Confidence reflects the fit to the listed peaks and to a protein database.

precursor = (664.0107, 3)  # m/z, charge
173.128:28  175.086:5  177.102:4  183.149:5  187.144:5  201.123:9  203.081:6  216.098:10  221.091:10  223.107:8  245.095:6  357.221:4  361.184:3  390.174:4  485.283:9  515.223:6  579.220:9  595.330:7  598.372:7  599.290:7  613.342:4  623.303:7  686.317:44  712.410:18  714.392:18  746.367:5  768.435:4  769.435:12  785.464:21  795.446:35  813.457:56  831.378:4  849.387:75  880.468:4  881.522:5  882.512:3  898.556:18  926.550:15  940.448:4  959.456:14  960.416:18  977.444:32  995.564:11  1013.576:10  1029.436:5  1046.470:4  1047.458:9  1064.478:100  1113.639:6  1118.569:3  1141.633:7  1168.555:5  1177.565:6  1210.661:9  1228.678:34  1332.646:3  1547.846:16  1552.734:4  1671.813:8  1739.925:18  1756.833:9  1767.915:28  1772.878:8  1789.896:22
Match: SLQRLNTLSQYSRYGFG (99%)
Mods: none; Calculated mass: 1989.0068 Da; Cleavages seen: 10 of 16; Protein: Ameloblastin (AMBN, Q9NP70); Precursor neutral mass: 1989.010 Da
Assignments: [(173.128, "a2"), (201.123, "b2"), (216.098, "internal NT"), (221.091, "internal YG"), (223.107, "y2"), (485.283, "b4"), (598.372, "b5"), (599.290, "y5"), (712.410, "b6"), (785.464, "a7"), (795.446, "b7-H2O"), (813.457, "b7"), (831.378, "y7-H2O"), (849.387, "y7"), (926.550, "b8"), (960.416, "y8-NH3"), (977.444, "y8"), (995.564, "b9-H2O"), (1013.576, "b9"), (1046.470, "y9-H2O"), (1047.458, "y9-NH3"), (1064.478, "y9"), (1113.639, "a10"), (1141.633, "b10"), (1177.565, "y10"), (1739.925, "a15"), (1767.915, "b15"), (1772.878, "y15-NH3"), (1789.896, "y15")]

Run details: Sample source (organism): Homo sapiens. Sample conditions: material: tooth enamel (archaeological remains). The experiment did not involve protease digestion of the sample. Mass spectrometer used: Q Exactive.